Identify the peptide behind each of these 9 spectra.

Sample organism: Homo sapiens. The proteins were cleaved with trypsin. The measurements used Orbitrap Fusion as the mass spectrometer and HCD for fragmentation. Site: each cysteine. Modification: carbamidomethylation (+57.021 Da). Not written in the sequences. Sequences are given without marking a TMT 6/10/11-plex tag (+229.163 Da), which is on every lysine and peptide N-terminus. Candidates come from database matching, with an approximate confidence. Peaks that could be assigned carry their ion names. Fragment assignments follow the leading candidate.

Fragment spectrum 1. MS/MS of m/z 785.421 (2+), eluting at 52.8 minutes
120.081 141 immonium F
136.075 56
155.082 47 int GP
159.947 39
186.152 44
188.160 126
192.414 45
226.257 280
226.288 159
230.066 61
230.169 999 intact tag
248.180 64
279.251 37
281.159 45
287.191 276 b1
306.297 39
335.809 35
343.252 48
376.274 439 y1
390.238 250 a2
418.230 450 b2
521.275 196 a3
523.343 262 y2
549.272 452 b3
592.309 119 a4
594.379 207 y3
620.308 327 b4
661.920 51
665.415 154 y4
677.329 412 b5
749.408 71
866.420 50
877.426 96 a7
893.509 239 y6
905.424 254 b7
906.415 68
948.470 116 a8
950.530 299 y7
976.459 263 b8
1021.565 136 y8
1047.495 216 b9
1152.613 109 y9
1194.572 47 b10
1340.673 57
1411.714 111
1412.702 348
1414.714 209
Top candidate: GMMAGPMAAFK - 99%

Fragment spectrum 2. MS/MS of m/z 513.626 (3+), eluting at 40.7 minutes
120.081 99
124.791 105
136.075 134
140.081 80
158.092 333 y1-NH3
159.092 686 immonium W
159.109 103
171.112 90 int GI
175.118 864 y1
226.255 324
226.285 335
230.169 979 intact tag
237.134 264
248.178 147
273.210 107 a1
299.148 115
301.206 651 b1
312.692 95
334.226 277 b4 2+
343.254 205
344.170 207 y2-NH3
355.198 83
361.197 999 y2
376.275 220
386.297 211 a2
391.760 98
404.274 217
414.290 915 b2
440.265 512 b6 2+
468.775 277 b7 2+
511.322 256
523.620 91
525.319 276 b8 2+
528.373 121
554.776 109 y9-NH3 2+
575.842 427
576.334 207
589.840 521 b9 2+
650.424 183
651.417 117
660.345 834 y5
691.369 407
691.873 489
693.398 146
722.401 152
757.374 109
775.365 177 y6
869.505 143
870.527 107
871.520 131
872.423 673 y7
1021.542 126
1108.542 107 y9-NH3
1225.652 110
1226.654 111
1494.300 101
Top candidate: AIPRPDGIEWR - 99%

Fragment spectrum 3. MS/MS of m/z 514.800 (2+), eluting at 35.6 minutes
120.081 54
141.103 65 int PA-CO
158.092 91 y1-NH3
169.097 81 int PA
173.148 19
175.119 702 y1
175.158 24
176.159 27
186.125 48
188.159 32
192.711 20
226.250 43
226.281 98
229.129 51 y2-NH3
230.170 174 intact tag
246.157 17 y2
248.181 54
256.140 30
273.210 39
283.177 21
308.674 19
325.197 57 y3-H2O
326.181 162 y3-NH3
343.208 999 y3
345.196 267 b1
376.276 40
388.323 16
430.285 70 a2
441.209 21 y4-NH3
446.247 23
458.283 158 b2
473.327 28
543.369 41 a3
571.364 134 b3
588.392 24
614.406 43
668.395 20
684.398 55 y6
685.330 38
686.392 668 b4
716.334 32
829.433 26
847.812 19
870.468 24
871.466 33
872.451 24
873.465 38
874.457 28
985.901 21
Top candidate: DLLDPAR - 98%

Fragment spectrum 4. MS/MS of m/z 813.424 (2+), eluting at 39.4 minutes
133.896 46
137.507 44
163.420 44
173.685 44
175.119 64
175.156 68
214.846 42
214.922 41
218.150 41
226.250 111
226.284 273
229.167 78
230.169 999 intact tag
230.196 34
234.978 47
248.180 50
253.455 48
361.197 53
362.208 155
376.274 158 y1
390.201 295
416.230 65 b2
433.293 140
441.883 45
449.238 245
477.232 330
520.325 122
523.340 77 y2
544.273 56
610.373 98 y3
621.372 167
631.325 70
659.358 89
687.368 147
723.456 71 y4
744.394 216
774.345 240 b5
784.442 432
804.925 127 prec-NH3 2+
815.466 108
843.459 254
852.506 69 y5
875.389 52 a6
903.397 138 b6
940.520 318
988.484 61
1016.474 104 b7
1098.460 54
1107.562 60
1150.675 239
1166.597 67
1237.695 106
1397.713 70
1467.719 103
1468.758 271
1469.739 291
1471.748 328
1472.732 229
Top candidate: GENEDELSFK - 90%

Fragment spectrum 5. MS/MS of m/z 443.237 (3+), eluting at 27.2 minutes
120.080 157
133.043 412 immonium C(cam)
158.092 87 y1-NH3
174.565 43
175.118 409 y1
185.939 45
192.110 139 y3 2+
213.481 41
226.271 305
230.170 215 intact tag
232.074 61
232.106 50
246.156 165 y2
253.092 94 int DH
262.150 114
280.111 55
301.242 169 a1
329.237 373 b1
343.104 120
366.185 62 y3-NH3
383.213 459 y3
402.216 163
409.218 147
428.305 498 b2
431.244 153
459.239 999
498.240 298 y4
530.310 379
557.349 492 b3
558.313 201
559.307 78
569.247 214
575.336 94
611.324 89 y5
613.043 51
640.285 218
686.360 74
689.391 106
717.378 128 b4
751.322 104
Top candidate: VVECLDHAR - 99%

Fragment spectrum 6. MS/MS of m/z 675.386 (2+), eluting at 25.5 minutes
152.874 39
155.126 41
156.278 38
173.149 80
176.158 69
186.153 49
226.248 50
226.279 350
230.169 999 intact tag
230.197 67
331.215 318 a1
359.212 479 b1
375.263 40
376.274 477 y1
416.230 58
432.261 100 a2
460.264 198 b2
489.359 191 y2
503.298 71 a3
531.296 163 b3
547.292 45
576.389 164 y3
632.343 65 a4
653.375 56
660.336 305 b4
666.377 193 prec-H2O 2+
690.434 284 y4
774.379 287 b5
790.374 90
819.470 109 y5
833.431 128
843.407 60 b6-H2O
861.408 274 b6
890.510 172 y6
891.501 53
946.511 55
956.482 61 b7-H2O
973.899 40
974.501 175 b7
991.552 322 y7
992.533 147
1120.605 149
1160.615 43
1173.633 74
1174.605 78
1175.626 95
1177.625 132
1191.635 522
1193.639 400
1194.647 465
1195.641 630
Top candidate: ETAENSLK - 99%

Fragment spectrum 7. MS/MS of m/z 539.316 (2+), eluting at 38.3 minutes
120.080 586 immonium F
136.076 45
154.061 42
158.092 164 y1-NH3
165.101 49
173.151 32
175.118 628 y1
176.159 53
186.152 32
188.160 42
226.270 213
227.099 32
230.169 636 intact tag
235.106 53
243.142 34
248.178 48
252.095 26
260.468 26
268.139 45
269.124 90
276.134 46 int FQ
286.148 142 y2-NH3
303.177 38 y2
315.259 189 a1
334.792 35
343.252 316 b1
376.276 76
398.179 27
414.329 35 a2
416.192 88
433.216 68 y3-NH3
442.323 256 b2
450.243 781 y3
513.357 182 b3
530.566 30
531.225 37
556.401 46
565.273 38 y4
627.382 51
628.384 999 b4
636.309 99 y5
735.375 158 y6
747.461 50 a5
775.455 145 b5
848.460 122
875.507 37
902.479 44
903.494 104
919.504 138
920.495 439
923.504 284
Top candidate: LVADFQR - 99%

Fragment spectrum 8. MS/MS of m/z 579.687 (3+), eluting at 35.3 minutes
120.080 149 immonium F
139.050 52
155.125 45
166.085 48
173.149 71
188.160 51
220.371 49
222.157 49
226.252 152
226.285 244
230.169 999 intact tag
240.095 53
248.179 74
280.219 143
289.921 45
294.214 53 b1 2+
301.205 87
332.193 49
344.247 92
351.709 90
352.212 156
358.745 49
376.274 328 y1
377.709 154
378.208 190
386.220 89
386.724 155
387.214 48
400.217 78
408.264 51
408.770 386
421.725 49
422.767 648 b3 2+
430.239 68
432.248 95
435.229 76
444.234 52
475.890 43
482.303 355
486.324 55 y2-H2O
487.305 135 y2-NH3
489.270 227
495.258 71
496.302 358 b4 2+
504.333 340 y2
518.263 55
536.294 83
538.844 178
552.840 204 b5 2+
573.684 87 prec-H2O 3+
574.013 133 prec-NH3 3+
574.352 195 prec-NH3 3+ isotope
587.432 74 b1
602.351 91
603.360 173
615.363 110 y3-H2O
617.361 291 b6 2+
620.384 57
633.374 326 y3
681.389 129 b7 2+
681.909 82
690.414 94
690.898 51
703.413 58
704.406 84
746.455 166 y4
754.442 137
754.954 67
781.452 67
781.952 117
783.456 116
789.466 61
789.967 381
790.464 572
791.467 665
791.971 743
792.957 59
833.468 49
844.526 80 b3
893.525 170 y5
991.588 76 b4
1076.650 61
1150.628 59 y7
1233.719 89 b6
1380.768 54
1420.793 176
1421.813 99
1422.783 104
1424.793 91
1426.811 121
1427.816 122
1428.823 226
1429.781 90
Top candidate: KQEFLEQK - 99%

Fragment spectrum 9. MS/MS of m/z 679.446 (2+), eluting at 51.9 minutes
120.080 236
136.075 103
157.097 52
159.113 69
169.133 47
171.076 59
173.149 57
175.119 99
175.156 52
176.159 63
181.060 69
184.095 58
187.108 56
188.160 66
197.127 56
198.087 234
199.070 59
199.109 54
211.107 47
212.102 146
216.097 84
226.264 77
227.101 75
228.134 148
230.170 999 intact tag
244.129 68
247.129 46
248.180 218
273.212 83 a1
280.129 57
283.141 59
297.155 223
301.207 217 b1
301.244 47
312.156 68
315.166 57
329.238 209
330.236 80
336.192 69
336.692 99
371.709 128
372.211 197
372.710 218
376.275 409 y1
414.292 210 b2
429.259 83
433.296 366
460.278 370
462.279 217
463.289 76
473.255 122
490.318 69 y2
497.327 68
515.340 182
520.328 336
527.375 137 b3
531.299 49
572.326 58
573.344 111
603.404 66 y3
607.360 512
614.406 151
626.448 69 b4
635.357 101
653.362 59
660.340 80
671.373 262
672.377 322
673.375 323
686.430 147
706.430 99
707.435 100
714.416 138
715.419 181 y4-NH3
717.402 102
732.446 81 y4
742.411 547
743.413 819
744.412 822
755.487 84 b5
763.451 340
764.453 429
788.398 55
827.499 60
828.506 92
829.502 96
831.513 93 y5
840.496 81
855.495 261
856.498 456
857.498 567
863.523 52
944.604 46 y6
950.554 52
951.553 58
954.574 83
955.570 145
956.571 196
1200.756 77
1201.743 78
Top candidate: ALLVELNK - 90%